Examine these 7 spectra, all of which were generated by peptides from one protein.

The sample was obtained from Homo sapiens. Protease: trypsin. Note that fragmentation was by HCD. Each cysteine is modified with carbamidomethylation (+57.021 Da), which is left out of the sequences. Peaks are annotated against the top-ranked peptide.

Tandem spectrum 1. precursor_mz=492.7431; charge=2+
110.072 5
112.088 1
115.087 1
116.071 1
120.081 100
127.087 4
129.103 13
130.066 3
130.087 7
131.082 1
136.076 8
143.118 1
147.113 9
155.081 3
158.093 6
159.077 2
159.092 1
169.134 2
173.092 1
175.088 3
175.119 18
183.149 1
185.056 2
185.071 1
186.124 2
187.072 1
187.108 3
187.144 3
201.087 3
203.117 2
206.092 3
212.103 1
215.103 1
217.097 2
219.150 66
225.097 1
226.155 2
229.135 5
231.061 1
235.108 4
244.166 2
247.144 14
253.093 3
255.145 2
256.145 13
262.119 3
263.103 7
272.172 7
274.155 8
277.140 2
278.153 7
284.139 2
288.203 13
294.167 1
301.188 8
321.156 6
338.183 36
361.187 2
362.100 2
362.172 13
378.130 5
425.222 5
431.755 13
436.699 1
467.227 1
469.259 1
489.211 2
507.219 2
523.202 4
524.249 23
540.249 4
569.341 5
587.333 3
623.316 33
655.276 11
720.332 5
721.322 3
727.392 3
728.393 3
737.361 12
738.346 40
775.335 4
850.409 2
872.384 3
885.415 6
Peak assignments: [(112.088, "immonium R-NH3"), (120.081, "immonium F"), (136.076, "immonium Y"), (158.093, "y1-NH3"), (159.077, "internal GE-CO"), (175.119, "y1"), (187.072, "internal GE"), (187.108, "internal N[Deamidated]V-CO"), (215.103, "internal N[Deamidated]V"), (219.150, "a2"), (229.135, "b2-H2O"), (235.108, "internal FN[Deamidated]-CO"), (247.144, "b2"), (263.103, "internal FN[Deamidated]"), (321.156, "y2-NH3"), (338.183, "y2"), (362.172, "b3"), (467.227, "y3"), (507.219, "y4-NH3"), (524.249, "y4"), (623.316, "y5"), (720.332, "y6-H2O"), (721.322, "y6-NH3"), (738.346, "y6"), (885.415, "y7")]
Candidates:
1. VFN[Deamidated]VGEYR, probability 0.99

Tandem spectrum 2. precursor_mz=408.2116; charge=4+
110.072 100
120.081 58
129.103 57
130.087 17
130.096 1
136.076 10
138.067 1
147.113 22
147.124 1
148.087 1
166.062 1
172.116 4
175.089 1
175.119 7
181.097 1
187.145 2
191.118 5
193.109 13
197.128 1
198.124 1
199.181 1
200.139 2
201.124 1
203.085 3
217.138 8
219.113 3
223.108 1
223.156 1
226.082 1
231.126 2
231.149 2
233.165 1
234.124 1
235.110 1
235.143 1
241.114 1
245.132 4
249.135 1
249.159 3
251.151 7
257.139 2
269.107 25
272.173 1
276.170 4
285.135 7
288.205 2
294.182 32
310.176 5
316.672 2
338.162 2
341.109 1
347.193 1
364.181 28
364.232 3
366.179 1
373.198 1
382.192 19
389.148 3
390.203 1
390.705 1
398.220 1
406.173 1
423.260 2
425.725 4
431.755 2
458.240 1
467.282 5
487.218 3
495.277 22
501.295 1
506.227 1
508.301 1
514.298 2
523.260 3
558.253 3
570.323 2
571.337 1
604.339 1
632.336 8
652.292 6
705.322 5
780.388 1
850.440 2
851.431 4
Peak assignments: [(110.072, "immonium H"), (120.081, "immonium F"), (129.103, "y1-H2O"), (130.087, "y1-NH3"), (147.113, "y1"), (191.118, "internal FA-CO"), (200.139, "internal AK"), (217.138, "internal MI-CO"), (219.113, "internal FA"), (223.156, "internal LH-CO"), (241.114, "a2"), (245.132, "internal MI"), (251.151, "internal LH"), (257.139, "internal HF-CO"), (269.107, "b2"), (276.170, "y2-H2O"), (285.135, "internal HF"), (294.182, "y2"), (316.672, "b5 2+"), (364.181, "b3-H2O"), (382.192, "b3"), (390.203, "b6 2+"), (390.705, "y6 2+"), (398.220, "internal LHF"), (425.725, "b7 2+"), (467.282, "a4"), (487.218, "internal KEND"), (495.277, "b4"), (506.227, "y4-NH3"), (604.339, "a5"), (632.336, "b5"), (652.292, "y5"), (780.388, "y6"), (850.440, "b7"), (851.431, "y7")]
Candidates:
1. HMILHFAKENDFK, probability 0.99

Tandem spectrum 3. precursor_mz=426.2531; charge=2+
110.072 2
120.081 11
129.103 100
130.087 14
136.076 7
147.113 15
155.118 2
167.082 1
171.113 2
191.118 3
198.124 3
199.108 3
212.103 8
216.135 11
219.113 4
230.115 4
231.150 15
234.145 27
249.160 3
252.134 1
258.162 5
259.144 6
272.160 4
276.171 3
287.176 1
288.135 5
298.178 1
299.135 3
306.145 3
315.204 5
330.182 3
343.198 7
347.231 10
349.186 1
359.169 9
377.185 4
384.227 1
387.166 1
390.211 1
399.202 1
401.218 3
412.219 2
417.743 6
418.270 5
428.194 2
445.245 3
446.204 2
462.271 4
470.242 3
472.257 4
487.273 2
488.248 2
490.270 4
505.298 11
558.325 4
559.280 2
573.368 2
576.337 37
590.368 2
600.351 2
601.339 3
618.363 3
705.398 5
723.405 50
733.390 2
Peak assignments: [(120.081, "immonium F"), (129.103, "y1-H2O"), (130.087, "y1-NH3"), (147.113, "y1"), (191.118, "internal FA-CO"), (212.103, "internal ASA-H2O"), (216.135, "y2-H2O"), (219.113, "internal FA"), (230.115, "internal ASA"), (234.145, "y2"), (258.162, "b2-H2O"), (259.144, "b2-NH3"), (272.160, "internal SAL"), (276.171, "b2"), (288.135, "internal FAS-H2O"), (306.145, "internal FAS"), (330.182, "b3-NH3"), (343.198, "internal ASAL"), (347.231, "y3"), (377.185, "internal FASA"), (417.743, "precursor-NH3 2+"), (418.270, "y4"), (487.273, "b5-H2O"), (488.248, "b5-NH3"), (505.298, "y5"), (558.325, "y6-H2O"), (576.337, "y6"), (590.368, "a6"), (600.351, "b6-H2O"), (601.339, "b6-NH3"), (618.363, "b6"), (705.398, "b7"), (723.405, "y7")]
Candidates:
1. KFASALSK, probability 0.99

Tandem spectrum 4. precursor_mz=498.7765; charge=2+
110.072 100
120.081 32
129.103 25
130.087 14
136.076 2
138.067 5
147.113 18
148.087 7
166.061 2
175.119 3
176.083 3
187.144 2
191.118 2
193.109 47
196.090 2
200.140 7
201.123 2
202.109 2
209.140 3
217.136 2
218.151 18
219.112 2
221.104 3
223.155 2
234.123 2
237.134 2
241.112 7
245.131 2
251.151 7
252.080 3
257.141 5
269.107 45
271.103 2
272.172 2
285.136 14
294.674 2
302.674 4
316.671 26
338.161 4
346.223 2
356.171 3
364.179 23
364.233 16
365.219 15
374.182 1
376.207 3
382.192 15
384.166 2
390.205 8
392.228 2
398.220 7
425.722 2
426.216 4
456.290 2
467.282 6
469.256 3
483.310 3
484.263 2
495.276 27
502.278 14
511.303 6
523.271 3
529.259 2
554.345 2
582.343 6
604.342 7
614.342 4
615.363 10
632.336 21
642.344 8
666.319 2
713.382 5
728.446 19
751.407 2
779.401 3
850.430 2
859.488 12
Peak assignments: [(110.072, "immonium H"), (120.081, "immonium F"), (129.103, "y1-H2O"), (130.087, "y1-NH3"), (147.113, "y1"), (191.118, "internal FA-CO"), (200.140, "y2-H2O"), (201.123, "y2-NH3"), (217.136, "internal MI-CO"), (218.151, "y2"), (219.112, "internal FA"), (223.155, "internal LH-CO"), (241.112, "a2"), (245.131, "internal MI"), (251.151, "internal LH"), (257.141, "internal HF-CO"), (269.107, "b2"), (285.136, "internal HF"), (316.671, "b5 2+"), (356.171, "internal HFA"), (364.179, "b3-H2O"), (364.233, "internal ILH"), (365.219, "y3"), (382.192, "b3"), (390.205, "b6 2+"), (398.220, "internal LHF"), (425.722, "b7 2+"), (467.282, "a4"), (469.256, "internal LHFA"), (495.276, "b4"), (502.278, "y4"), (511.303, "internal ILHF"), (604.342, "a5"), (615.363, "y5"), (632.336, "b5"), (728.446, "y6"), (751.407, "a6"), (779.401, "b6"), (859.488, "y7")]
Candidates:
1. HMILHFAK, probability 0.99

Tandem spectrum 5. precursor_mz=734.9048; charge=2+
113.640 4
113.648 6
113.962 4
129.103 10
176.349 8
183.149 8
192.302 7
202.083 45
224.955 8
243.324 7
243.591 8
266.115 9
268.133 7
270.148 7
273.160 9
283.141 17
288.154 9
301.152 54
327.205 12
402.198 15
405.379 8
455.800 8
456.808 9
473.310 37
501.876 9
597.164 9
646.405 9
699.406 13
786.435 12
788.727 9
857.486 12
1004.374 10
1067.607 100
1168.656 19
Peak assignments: [(129.103, "y1-H2O"), (202.083, "b2"), (270.148, "internal SVT-H2O"), (273.160, "a3"), (283.141, "b3-H2O"), (288.154, "internal SVT"), (301.152, "b3"), (327.205, "internal PTK"), (402.198, "b4"), (473.310, "y4"), (699.406, "y6"), (786.435, "y7"), (857.486, "y8"), (1067.607, "y10"), (1168.656, "y11")]
Candidates:
1. NSVTPLASPEPTKK, probability 0.99

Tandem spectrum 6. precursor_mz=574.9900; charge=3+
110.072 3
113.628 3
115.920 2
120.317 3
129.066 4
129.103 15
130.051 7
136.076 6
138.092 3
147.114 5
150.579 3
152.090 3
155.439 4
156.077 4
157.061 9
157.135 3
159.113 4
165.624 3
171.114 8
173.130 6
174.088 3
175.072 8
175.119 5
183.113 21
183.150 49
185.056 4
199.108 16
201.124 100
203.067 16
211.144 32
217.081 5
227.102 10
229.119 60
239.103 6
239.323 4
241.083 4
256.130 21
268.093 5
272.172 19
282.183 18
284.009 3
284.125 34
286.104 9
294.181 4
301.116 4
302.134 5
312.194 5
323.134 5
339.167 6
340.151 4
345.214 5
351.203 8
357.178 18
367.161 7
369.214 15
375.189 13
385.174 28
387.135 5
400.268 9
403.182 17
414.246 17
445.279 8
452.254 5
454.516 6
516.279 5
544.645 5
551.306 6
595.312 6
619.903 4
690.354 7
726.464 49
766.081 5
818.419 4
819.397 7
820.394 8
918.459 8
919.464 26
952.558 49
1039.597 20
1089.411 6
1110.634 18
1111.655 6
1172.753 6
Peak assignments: [(175.072, "a2"), (175.119, "y1"), (185.056, "b2-H2O"), (203.067, "b2"), (256.130, "internal ASP"), (272.172, "y2"), (282.183, "internal PLA"), (284.125, "b3-H2O"), (294.181, "internal TPL-H2O"), (302.134, "b3"), (312.194, "internal TPL"), (369.214, "internal PLAS"), (375.189, "a4"), (385.174, "b4-H2O"), (400.268, "y3"), (403.182, "b4"), (595.312, "b6-H2O"), (726.464, "y6"), (952.558, "y8"), (1039.597, "y9"), (1110.634, "y10")]
Candidates:
1. N[Deamidated]SVTPLASPEPTKKPR, probability 0.90

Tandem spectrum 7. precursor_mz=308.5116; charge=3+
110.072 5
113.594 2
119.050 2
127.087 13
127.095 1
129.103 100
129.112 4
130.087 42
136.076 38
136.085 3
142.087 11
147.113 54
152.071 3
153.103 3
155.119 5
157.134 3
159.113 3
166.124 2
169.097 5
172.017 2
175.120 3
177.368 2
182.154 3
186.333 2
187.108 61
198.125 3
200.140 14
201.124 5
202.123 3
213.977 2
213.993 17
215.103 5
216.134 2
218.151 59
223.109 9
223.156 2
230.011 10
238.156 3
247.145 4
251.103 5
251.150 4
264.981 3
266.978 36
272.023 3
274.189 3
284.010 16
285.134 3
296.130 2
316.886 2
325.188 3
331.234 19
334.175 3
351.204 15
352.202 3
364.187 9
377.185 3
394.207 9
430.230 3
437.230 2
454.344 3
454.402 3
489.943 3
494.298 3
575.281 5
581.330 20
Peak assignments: [(129.103, "y1-H2O"), (130.087, "y1-NH3"), (136.076, "immonium Y"), (147.113, "y1"), (187.108, "a2"), (198.125, "internal KS-H2O"), (200.140, "y2-H2O"), (201.124, "y2-NH3"), (215.103, "b2"), (216.134, "internal KS"), (218.151, "y2"), (223.109, "internal SY-CO"), (251.103, "internal SY"), (325.188, "b3-H2O"), (331.234, "y3"), (364.187, "internal SYL"), (430.230, "b4"), (494.298, "y4"), (575.281, "b5-H2O"), (581.330, "y5")]
Candidates:
1. DVKSYLAK, probability 0.99

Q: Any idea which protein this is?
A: 6-phosphofructo-2-kinase/fructose-2,6-bisphosphatase 3 (PFKFB3, Q16875).

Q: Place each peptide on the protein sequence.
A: VFNVGEYR (68-75), DVKSYLAK (109-116), HMILHFAK (135-142), HMILHFAKENDFK (135-147), KFASALSK (277-284), NSVTPLASPEPTKK (460-473), NSVTPLASPEPTKKPR (460-475).

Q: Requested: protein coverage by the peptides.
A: 53 out of 520 residues (10%).